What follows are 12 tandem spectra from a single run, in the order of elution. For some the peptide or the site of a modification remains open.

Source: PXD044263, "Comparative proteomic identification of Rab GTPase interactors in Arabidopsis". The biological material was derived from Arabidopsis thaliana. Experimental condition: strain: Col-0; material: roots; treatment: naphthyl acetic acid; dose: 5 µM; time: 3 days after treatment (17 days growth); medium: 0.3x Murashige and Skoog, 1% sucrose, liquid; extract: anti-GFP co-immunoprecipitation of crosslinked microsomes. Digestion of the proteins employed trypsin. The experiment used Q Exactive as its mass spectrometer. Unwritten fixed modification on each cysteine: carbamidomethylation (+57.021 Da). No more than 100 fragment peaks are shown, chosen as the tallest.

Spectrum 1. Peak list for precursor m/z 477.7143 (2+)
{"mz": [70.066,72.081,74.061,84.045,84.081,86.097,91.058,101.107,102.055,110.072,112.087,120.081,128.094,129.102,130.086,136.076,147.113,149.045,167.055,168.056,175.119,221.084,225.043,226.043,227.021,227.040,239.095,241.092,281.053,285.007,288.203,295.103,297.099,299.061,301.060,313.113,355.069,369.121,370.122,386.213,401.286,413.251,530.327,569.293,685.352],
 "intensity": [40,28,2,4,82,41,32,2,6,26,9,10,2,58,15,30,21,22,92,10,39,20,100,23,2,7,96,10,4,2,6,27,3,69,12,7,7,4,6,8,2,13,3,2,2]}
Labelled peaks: no assignments
Call: unassigned

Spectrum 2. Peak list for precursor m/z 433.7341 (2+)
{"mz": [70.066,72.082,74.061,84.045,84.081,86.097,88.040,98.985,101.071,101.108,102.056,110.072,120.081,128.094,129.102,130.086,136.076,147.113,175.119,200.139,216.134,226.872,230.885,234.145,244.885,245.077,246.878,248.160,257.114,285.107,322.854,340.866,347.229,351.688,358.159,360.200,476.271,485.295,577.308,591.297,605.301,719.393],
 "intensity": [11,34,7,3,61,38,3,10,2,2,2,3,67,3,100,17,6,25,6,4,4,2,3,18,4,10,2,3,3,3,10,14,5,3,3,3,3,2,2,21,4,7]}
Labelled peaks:
- imm. E-H2O, 84.045
- imm. K-NH3, 84.081
- imm. L/I, 86.097
- imm. D, 88.040
- imm. K, 101.108
- imm. E, 102.056
- imm. F, 120.081
- y1-H2O, 129.102
- y1-NH3, 130.086
- y1, 147.113
- y2-H2O, 216.134
- y2, 234.145
- y3, 347.229
- y6-NH3²⁺, 351.688
- internal DEL, 358.159
- y6²⁺, 360.200
- y4, 476.271
- y5, 591.297
- y6, 719.393
Call: FKDELSK 0.98
Formula: C39H63N9O13
Cleavages seen: 6 of 6

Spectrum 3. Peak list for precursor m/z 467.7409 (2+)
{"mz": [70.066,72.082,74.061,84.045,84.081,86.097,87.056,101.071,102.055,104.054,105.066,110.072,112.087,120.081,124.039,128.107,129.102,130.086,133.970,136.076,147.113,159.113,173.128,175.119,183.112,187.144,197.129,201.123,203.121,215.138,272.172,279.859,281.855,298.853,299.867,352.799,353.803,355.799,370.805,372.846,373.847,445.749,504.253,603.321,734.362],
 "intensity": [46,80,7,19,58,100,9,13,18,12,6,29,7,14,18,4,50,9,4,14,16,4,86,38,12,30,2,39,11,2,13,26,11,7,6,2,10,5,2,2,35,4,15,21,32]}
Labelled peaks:
- imm. V, 72.082
- imm. Q-NH3, 84.045
- imm. L/I, 86.097
- imm. N, 87.056
- imm. Q, 101.071
- imm. M, 104.054
- imm. R-NH3, 112.087
- a2, 173.128
- y1, 175.119
- b2-H2O, 183.112
- b2, 201.123
- y4, 504.253
- y5, 603.321
- y6, 734.362
Call: SIMVQNSR 0.50

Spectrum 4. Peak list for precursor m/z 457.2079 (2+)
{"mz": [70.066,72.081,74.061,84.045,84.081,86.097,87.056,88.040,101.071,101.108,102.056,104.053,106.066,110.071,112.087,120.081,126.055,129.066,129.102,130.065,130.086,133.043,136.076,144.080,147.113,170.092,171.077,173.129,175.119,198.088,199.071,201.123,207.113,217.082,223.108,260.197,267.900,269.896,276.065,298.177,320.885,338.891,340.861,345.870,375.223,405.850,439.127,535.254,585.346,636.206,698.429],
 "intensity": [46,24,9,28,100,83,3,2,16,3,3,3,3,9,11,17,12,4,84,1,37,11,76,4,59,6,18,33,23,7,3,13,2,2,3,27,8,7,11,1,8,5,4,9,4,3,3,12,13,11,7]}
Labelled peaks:
- imm. Q-NH3, 84.045
- imm. K-NH3, 84.081
- imm. L/I, 86.097
- imm. D, 88.040
- a1, 101.071
- imm. K, 101.108
- y1-H2O, 129.102
- y1-NH3, 130.086
- imm. C(cam), 133.043
- imm. Y, 136.076
- y1, 147.113
- b2-H2O, 198.088
- b2-NH3, 199.071
- y2, 260.197
- y3, 375.223
- internal YCD, 439.127
- y4, 535.254
- b5-H2O, 636.206
Call: QSYCDLK 0.75

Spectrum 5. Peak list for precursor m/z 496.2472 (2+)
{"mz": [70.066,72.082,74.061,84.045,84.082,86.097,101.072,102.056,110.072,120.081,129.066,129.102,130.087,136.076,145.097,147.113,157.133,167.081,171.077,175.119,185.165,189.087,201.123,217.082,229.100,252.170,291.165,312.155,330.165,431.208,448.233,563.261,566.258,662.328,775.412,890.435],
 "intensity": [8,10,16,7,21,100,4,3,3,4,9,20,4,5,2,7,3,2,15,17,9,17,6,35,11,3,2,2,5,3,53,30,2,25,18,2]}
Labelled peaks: no assignments
Call: none found

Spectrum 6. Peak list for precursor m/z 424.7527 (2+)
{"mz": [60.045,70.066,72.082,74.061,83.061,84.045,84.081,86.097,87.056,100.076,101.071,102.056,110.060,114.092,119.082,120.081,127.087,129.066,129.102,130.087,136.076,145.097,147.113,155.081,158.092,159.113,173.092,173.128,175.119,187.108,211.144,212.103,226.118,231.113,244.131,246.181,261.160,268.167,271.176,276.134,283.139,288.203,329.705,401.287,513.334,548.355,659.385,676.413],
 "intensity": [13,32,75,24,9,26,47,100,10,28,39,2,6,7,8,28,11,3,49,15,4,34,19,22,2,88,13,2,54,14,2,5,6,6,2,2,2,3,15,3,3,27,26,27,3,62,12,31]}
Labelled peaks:
- imm. T, 74.061
- imm. Q-NH3, 84.045
- imm. L/I, 86.097
- imm. Q, 101.071
- imm. F, 120.081
- a2, 145.097
- b2-H2O, 155.081
- y1-NH3, 158.092
- b2, 173.092
- y1, 175.119
- internal FI, 261.160
- y2-NH3, 271.176
- internal QF, 276.134
- b3-H2O, 283.139
- y2, 288.203
- y3, 401.287
- y4, 548.355
- y5-NH3, 659.385
- y5, 676.413
Call: ATQFILR 0.95
Formula: C39H65N11O10
Cleavages seen: 5 of 6

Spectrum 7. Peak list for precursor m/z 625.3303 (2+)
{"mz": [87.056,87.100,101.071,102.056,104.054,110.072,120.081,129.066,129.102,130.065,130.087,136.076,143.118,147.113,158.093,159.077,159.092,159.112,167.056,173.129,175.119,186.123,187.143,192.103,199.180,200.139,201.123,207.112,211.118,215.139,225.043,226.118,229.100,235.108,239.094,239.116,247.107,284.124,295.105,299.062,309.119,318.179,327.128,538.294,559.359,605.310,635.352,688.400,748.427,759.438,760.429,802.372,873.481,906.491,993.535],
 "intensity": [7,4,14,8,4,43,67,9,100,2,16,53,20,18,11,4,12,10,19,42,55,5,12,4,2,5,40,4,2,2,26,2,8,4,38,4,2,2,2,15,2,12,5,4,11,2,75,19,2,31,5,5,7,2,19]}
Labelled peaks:
- a1, 101.071
- imm. E, 102.056
- imm. F, 120.081
- y1-NH3, 158.093
- y1, 175.119
- b2-H2O, 239.116
- b3-NH3, 327.128
- y5, 559.359
- y6, 688.400
- y7, 759.438
- y9, 993.535
Call: QQSFAESILAR 0.90
Formula: C54H88N16O18
Cleavages seen: 5 of 10

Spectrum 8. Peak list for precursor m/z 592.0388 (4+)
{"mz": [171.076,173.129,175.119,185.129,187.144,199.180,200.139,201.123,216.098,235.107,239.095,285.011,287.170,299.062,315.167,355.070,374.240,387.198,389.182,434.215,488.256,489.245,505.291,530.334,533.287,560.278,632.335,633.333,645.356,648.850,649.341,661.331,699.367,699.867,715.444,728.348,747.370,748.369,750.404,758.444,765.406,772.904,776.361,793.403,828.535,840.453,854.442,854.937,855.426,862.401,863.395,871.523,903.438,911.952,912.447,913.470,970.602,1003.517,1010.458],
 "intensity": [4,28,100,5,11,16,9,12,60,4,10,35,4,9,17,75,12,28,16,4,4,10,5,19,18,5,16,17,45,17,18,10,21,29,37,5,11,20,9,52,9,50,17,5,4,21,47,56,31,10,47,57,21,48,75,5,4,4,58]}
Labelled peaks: no assignments
Call: unknown

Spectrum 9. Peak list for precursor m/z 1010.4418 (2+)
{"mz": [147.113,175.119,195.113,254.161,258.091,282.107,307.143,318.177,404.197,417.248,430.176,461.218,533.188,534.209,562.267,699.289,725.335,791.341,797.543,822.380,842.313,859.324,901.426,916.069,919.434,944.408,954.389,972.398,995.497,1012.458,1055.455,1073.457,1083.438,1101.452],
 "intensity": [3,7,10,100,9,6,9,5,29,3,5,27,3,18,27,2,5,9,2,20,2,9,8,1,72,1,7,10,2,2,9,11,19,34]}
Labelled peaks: no assignments
Call: none found

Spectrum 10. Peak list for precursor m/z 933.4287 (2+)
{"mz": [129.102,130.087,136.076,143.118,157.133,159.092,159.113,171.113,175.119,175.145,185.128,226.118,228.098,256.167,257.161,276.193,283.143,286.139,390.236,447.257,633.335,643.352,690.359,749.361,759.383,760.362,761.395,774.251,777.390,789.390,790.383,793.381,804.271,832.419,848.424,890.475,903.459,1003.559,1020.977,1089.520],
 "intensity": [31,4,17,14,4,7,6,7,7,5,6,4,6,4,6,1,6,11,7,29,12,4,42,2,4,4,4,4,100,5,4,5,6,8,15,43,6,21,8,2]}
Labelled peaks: no assignments
Call: unassigned

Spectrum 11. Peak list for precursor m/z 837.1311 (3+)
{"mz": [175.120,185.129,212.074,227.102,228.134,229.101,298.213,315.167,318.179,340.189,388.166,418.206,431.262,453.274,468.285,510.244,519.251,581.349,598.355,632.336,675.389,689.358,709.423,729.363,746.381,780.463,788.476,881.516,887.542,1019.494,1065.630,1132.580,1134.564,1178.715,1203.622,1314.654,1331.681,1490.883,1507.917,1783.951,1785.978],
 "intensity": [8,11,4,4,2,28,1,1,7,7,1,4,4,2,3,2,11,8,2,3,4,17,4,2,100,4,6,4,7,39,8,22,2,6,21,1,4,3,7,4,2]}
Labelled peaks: no assignments
Call: not identified

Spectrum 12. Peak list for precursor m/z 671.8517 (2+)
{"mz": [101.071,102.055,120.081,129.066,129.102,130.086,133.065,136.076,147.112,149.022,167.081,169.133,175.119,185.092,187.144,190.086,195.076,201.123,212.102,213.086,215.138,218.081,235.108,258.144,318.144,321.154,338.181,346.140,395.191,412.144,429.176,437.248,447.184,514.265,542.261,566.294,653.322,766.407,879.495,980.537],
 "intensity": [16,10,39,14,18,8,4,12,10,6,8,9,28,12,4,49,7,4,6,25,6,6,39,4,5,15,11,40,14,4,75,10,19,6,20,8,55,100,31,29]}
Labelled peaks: no assignments
Call: unassigned